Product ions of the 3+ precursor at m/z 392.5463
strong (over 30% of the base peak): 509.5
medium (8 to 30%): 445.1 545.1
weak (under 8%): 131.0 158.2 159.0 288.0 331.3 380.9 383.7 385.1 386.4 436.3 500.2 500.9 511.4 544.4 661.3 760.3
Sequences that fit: {"SAEQVMINKR": "confident, 99%"}
Modifications: none
Calculated monoisotopic mass: 1174.6128 Da
Error: +3.6 ppm
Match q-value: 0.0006
Protein: LysM repeat protein (C8U37_10770, A0A2T5ILI9)
Protein positions: 77-86
Marked peaks: a2 131.0; b2 159.0; y6^2 380.9; y7^2 445.1; y8-H2O^2 500.2; y8^2 509.5; y9^2 545.1; y5 661.3

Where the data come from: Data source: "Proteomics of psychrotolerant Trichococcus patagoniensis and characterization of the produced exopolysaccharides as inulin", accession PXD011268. The biological source of the sample is Trichococcus patagoniensis. Conditions of this sample: strain: DSM 18806T; material: cells; treatment: growth at 0 °C; extract: French press lysate, in-gel tryptic digest; fraction: gel slice c. Digestion of the proteins employed trypsin. How were the spectra acquired? On LTQ Orbitrap, using CID. MS2 resolution: low (0.5 m/z tolerance).